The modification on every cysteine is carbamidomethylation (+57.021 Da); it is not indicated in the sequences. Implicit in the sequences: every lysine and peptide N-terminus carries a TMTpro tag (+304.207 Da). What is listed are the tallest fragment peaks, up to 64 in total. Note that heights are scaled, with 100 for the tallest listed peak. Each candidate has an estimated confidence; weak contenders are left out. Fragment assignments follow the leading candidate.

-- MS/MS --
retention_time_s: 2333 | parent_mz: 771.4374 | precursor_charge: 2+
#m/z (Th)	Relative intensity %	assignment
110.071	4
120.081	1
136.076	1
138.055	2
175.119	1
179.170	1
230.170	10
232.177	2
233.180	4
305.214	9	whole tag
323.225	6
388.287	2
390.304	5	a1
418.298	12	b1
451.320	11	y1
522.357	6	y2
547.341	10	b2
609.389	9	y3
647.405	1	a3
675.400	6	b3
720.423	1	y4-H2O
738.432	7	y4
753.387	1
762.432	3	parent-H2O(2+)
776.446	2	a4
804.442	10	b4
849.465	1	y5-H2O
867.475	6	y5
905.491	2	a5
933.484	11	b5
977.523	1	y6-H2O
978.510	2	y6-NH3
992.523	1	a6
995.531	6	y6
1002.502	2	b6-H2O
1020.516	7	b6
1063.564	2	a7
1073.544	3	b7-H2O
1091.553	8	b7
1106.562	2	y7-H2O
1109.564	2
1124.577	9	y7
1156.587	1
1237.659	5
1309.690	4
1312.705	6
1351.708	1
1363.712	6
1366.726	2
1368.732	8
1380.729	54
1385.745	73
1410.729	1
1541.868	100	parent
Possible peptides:
#1 LEQEESAK - 0.99
Modifications: only the fixed ones; Calculated mass: 1540.8594 Da; Precursor mass error: +0.6 ppm; Matched intensity: 56%; Protein: Golgin subfamily A member 4 (Golga4, Q5U4E6); Location: 2124-2131; Species: Rattus norvegicus; Measured neutral mass: 1540.860 Da; Order not shown by the fragments: none

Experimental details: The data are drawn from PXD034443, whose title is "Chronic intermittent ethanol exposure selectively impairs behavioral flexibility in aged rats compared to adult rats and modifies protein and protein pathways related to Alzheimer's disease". Derived from Rattus norvegicus. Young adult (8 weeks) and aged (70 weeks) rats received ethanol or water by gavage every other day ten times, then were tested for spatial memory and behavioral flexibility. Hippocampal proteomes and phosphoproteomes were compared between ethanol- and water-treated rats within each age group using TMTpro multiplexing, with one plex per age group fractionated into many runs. Conditions of this sample: material: hippocampus; time: young adult (8 weeks old at start); tmt mix: ethanol gavage and water gavage rats; fraction: 16. The protein sample was treated with trypsin for digestion. Data were collected on Q Exactive HF.